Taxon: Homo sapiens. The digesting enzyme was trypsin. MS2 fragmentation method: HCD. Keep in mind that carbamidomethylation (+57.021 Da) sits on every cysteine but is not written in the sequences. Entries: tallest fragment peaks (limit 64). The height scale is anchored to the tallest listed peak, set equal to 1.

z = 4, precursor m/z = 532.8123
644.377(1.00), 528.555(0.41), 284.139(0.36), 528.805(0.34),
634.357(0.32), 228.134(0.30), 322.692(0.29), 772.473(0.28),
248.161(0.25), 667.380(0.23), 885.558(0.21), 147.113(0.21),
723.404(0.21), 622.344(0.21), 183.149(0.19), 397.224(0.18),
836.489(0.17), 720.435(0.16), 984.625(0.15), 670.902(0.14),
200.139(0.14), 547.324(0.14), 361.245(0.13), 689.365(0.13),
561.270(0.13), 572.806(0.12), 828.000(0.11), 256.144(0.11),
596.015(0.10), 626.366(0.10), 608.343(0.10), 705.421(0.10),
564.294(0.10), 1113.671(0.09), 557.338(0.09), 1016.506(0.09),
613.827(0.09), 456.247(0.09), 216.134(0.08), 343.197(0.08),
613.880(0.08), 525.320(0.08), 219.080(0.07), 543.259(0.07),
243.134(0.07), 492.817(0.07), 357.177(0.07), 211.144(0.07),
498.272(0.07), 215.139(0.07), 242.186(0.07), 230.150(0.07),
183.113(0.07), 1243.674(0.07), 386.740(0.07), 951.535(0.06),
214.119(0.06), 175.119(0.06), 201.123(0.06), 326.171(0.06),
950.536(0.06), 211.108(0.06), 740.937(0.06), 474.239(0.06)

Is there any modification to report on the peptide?
No reportable modification.

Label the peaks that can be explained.
147.113 (y1 +K), 248.161 (y2 +T), 361.245 (y3 +I), 547.324 (y4 +W), 644.377 (y5 +P), 322.692 (y5^2), 772.473 (y6 +K), 386.740 (y6^2), 885.558 (y7 +I), 984.625 (y8 +V), 492.817 (y8^2), 1113.671 (y9 +E), 557.338 (y9^2), 613.880 (y10^2 +L), 670.902 (y11^2 +N), 720.435 (y12^2 +V), 828.000 (y14^2 +SK), 596.015 (y15^3 +M), 634.357 (y16^3 +D), 667.380 (y17^3 +V), 343.197 (b3 +KVD), 474.239 (b4 +M), 561.270 (b5 +S), 689.365 (b6 +K), 572.806 (b10^2), 1243.674 (b11 +V), 622.344 (b11^2), 230.150 (y2-18), 626.366 (y5-18), 211.144 (b2-17), 326.171 (b3-17), 543.259 (b5-18), 564.294 (b10-17^2), 613.827 (b11-17^2), 528.555 (precursor-17^4), 200.139 (int(NL-28)), 214.119 (int(VN)), 215.139 (int(IT)), 216.134 (int(SK)), 219.080 (int(MS)), 228.134 (int(NL)), 242.186 (int(IK)), 243.134 (int(LE)), 256.144 (int(PW-28)), 284.139 (int(PW)), 357.177 (int(NLE)), 397.224 (int(PWI)), 456.247 (int(VNLE)), 498.272 (int(PWIT)), 525.320 (int(IKPW)), 528.805 (precursor-17^4 iso1)

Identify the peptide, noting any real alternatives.
KVDMSKVNLEVIKPWITK, probability 99%

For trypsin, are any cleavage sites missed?
n = 2; after K1 and K6.